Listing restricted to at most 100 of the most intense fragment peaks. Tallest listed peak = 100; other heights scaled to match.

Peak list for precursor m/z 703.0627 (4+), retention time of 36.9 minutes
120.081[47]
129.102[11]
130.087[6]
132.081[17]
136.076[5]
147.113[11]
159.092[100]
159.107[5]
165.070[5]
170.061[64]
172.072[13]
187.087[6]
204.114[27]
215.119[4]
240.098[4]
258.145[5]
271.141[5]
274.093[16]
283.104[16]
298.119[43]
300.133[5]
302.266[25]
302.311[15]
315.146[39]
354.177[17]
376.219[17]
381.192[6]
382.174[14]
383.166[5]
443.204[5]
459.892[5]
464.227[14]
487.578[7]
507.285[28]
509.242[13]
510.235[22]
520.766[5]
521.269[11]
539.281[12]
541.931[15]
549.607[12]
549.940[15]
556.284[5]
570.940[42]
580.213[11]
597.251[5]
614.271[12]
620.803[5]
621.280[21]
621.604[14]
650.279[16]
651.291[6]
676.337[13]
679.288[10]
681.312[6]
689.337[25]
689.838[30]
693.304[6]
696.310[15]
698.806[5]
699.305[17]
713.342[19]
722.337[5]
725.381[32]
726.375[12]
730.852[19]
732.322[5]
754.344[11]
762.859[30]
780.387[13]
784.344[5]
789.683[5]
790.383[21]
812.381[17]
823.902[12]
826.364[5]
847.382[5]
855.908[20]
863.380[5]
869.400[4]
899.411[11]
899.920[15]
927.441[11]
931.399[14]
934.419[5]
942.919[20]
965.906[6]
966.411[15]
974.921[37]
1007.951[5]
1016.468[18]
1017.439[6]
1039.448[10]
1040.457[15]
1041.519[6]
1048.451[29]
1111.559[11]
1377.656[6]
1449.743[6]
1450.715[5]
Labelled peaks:
147.113  y(1)+
376.219  y(3)+
539.281  y(4)+
676.337  y(5)+
790.383  y(6)+
927.441  y(7)+
464.227  y(7)++
520.766  y(8)++
1111.559  y(9)+
556.284  y(9)++
620.803  y(10)++
1377.656  y(11)+
689.337  y(11)++
459.892  y(11)+++
762.859  y(12)++
812.381  y(13)++
541.931  y(13)+++
855.908  y(14)++
570.940  y(14)+++
931.399  y(15)++
621.280  y(15)+++
974.921  y(16)++
650.279  y(16)+++
1048.451  y(17)++
699.305  y(17)+++
732.322  y(18)+++
315.146  b(2)+
129.102  y(1)-H2O+
130.087  y(1)-NH3+
258.145  y(2)-NH3+
521.269  y(4)-H2O+
730.852  y(12)-CH4SO++
754.344  y(12)-NH3++
780.387  y(13)-CH4SO++
823.902  y(14)-CH4SO++
847.382  y(14)-NH3++
942.919  y(16)-CH4SO++
965.906  y(16)-H2O++
966.411  y(16)-NH3++
1039.448  y(17)-H2O++
298.119  b(2)-NH3+
597.251  b(5)-H2O+
696.310  b(6)-H2O+
698.806  parent-NH3++++
172.072  internal GN
271.141  internal GNV
120.081  imm(F)
136.076  imm(Y)
159.092  imm(W)
689.838  y(11)++ M+1
Sequence: WQEGNVFSC[Trioxidation]SVM[Oxidation]HEALHNHYTQK (strong, 90%)
PTMs: trioxidation on C9 and oxidation on M12
Share of listed intensity explained: 59%
Source protein: Immunoglobulin heavy constant gamma 4 (IGHG4, P01861)
Position in protein: 297-319
Measured neutral mass: 2808.222 Da
Order not fixed by the main ion series: W1-Q2, E3-N5, T21-Q22

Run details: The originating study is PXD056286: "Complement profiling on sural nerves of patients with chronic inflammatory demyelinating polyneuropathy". Sample species: Homo sapiens. Protein cleavage by trypsin. Instrument and fragmentation method: Q Exactive HF, HCD.